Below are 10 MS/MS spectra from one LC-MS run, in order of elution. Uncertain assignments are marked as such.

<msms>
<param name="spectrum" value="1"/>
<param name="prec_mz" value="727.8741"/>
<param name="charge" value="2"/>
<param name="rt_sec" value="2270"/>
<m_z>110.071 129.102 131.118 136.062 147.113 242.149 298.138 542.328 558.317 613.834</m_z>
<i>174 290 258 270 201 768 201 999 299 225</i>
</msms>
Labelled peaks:
* 147.113 = y1+
* 542.328 = y5+
* 242.149 = b2+
* 129.102 = y1-H2O+
* 558.317 = y11-H3PO4++
Rank 1: IQYGGS(ph)VKPANIK [highly likely]
PTMs: phosphorylation on S6
Explained intensity: 69%
Cleavages seen: 3 of 12
Protein match: Triosephosphate isomerase (tpiA, P27876)
Protein positions: 208-220
Protein's organism: Bacillus subtilis

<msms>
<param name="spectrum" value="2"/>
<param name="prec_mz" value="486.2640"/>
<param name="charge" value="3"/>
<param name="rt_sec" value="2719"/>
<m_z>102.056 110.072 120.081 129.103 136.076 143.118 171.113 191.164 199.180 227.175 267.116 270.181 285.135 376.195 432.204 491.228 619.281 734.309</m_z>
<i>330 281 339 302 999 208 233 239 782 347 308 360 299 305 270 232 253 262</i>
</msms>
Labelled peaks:
* 376.195 = y3+
* 619.281 = y5+
* 734.309 = y6+
* 227.175 = b2+
* 199.180 = a2+
* 270.181 = VAV internal
Rank 1: LIVAVVQDQDSNR [highly likely]
PTMs: none
Explained intensity: 36%
Cleavages seen: 4 of 12
Protein match: Cyclic di-AMP receptor A (darA, P37538)
Protein positions: 3-15
Protein's organism: Bacillus subtilis

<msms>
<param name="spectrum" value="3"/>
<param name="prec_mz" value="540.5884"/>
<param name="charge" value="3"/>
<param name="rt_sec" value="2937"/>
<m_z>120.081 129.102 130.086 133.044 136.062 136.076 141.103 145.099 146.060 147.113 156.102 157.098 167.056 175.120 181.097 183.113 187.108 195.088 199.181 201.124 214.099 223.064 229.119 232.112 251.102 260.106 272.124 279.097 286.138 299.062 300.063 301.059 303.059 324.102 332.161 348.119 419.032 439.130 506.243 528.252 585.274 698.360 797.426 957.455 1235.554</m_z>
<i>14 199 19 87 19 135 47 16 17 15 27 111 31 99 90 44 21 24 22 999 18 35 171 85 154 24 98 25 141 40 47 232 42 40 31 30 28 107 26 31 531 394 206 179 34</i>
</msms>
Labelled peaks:
* 175.120 = y1+
* 528.252 = y4+
* 585.274 = y5+
* 698.360 = y6+
* 797.426 = y7+
* 957.455 = y8+
* 1235.554 = y10+
* 229.119 = b2+
* 286.138 = b3+
* 201.124 = a2+
* 129.102 = GV-CO internal
* 157.098 = GV internal
* 195.088 = GH internal
* 232.112 = C(cam)V-CO internal
* 251.102 = DY-CO internal
* 260.106 = C(cam)V internal
* 272.124 = GVD internal
* 279.097 = DY internal
* 324.102 = YC(cam) internal
* 439.130 = DYC(cam) internal
* 133.044 = C(cam) immonium
* 136.076 = Y immonium
Rank 1: DLGVDYC(cam)VIGHSER [almost certain]
PTMs: carbamidomethylation on C7
Explained intensity: 81%
Cleavages seen: 9 of 13
Protein match: Triosephosphate isomerase (tpiA, P27876)
Protein positions: 85-98
Protein's organism: Bacillus subtilis

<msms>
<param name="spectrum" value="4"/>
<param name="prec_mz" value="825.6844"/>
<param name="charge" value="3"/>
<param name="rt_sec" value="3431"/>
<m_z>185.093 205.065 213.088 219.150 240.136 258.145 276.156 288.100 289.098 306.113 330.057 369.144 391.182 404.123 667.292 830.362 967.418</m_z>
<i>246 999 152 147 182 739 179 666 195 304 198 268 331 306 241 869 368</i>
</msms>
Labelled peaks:
* 276.156 = y2+
* 391.182 = y3+
* 667.292 = y5+
* 830.362 = y6+
* 967.418 = y7+
* 205.065 = b2+
* 306.113 = b3+
* 258.145 = y2-H2O+
* 288.100 = b3-H2O+
* 289.098 = C(cam)Q internal
* 404.123 = C(cam)QD internal
Rank 1: M(ox)GTIVC(cam)QDC(cam)NEAIHYFEDEK [highly likely]
PTMs: oxidation on M1, carbamidomethylation on C6 and carbamidomethylation on C9
Explained intensity: 81%
Cleavages seen: 7 of 19
Protein match: Uncharacterized protein YkzW (ykzW, C0H410)
Protein positions: 1-20
Protein's organism: Bacillus subtilis

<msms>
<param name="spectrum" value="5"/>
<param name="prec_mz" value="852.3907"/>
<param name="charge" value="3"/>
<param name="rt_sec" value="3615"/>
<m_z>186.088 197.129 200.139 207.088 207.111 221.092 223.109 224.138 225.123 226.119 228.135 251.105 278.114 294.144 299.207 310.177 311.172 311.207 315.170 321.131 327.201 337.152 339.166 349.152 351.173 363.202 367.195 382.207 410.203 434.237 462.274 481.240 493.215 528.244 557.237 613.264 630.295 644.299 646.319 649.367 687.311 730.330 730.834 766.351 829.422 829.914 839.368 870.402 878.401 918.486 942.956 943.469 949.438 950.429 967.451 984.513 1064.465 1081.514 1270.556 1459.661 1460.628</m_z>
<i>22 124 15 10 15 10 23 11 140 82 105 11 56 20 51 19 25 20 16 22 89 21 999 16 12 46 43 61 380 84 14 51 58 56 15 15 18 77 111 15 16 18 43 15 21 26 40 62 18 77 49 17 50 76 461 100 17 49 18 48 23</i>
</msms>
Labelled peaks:
* 310.177 = y2+
* 367.195 = y3+
* 481.240 = y4+
* 644.299 = y5+
* 870.402 = y7+
* 967.451 = y8+
* 878.401 = y15++
* 225.123 = b2+
* 339.166 = b3+
* 410.203 = b4+
* 630.295 = b6+
* 687.311 = b7+
* 949.438 = y8-H2O+
* 950.429 = y8-NH3+
* 1064.465 = y9-NH3+
* 1459.661 = y13-H3PO4+
* 730.330 = y13-H3PO4++
* 942.956 = y18-H3PO4++
* 207.111 = b2-H2O+
* 613.264 = b6-NH3+
* 197.129 = a2+
* 311.172 = a3+
* 382.207 = a4+
* 186.088 = NA internal
* 200.139 = LN-CO internal
* 221.092 = YG internal
* 228.135 = LN internal
* 278.114 = YN internal
* 327.201 = GGIV internal
* 349.152 = NAY internal
Rank 1: (pyro)-QLNAYGGIVVTAS(ph)HNPPEYNGYK [about even] or (pyro)-QLNAYGGIVVT(ph)ASHNPPEYNGYK [less likely]
Protein match: Phosphoglucomutase (pgcA, P18159)
Protein positions: 134-156
Protein's organism: Bacillus subtilis

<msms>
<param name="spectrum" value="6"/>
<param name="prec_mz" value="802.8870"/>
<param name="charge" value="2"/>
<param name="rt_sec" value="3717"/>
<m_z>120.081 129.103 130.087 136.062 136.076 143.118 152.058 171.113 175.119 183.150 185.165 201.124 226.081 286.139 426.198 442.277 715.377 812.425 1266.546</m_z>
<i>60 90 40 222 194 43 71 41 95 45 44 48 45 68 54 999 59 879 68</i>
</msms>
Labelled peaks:
* 175.119 = y1+
* 442.277 = y4+
* 715.377 = y7+
* 812.425 = y8+
* 171.113 = b2+
* 286.139 = b3+
* 143.118 = a2+
Rank 1: GIDLS(ph)QVPTGDPLGR [highly likely]
PTMs: phosphorylation on S5
Explained intensity: 69%
Cleavages seen: 6 of 14
Protein match: Dihydrolipoyllysine-residue succinyltransferase component of 2-oxoglutarate dehydrogenase complex (odhB, P16263)
Protein positions: 136-150
Protein's organism: Bacillus subtilis

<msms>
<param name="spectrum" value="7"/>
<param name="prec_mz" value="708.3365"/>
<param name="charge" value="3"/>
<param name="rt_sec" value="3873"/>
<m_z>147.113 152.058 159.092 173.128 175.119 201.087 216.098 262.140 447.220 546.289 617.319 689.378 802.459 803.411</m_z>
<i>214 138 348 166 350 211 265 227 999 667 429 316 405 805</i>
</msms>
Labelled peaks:
* 147.113 = y1+
* 262.140 = y2+
* 447.220 = y4+
* 546.289 = y5+
* 803.411 = y7+
* 201.087 = EA internal
* 216.098 = QS internal
* 159.092 = W immonium
Rank 1: EYAQSIGEEAEIWAVGQDK [highly likely]
PTMs: none
Explained intensity: 67%
Cleavages seen: 5 of 18
Protein match: PTS system oligo-beta-mannoside-specific EIIB component (gmuB, O05505)
Protein positions: 23-41
Protein's organism: Bacillus subtilis

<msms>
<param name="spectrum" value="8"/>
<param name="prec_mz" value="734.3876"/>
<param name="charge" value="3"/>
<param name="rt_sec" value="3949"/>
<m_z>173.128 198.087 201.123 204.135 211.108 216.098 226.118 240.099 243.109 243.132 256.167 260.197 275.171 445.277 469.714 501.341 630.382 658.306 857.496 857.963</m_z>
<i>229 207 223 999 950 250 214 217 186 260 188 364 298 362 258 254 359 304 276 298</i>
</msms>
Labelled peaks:
* 260.197 = y2+
* 501.341 = y4+
* 630.382 = y5+
* 216.098 = b2+
* 198.087 = b2-H2O+
Rank 1: NTTQNVTQSLEQNIELQLK [highly likely]
PTMs: none
Explained intensity: 21%
Cleavages seen: 4 of 18
Protein match: Methyl-accepting chemotaxis protein McpC (mcpC, P54576)
Protein positions: 42-60
Protein's organism: Bacillus subtilis

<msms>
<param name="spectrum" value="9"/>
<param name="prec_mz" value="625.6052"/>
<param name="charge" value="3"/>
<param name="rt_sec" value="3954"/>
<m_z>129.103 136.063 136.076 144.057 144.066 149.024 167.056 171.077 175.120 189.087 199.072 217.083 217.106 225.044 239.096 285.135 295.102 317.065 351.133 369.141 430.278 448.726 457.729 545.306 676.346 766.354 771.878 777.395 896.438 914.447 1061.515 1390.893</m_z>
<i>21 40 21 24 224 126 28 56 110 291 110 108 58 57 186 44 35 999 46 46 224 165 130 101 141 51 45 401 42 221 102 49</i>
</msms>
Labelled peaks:
* 175.120 = y1+
* 430.278 = y4+
* 545.306 = y5+
* 676.346 = y6+
* 777.395 = y7+
* 914.447 = y8+
* 457.729 = y8++
* 1061.515 = y9+
* 217.083 = b2+
* 896.438 = y8-H2O+
* 448.726 = y8-H2O++
* 199.072 = b2-H2O+
* 189.087 = a2+
* 285.135 = FH internal
Rank 1: DTSS(ph)ETLFHTMDAAIR [about even] or DTS(ph)SETLFHTMDAAIR [less likely] or DTSSET(ph)LFHTMDAAIR [less likely]
Protein match: Transcriptional regulatory protein YdfI (ydfI, P96686)
Protein positions: 104-119
Protein's organism: Bacillus subtilis

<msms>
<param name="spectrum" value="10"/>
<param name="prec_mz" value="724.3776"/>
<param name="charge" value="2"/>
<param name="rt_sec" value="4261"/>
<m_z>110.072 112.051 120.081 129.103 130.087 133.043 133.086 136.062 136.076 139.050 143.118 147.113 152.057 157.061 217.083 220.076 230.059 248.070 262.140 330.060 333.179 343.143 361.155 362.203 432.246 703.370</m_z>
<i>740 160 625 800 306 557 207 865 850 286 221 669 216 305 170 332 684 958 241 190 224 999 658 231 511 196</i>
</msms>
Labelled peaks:
* 147.113 = y1+
* 262.140 = y2+
* 333.179 = y3+
* 432.246 = y4+
* 248.070 = b2+
* 361.155 = b3+
* 129.103 = y1-H2O+
* 130.087 = y1-NH3+
* 230.059 = b2-H2O+
* 343.143 = b3-H2O+
* 133.043 = a1+
* 220.076 = a2+
* 217.083 = TD internal
Rank 1: C(cam)SIATDIAALVADK [about even] or C(cam)SIATDIAAIVADK [about even]

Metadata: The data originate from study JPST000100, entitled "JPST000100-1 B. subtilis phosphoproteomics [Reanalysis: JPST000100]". In terms of species, the sample is from Bacillus subtilis. Sample details: extract: phosphopeptide enrichment. Proteolytic enzyme: trypsin. The instrument in this experiment was TripleTOF 5600.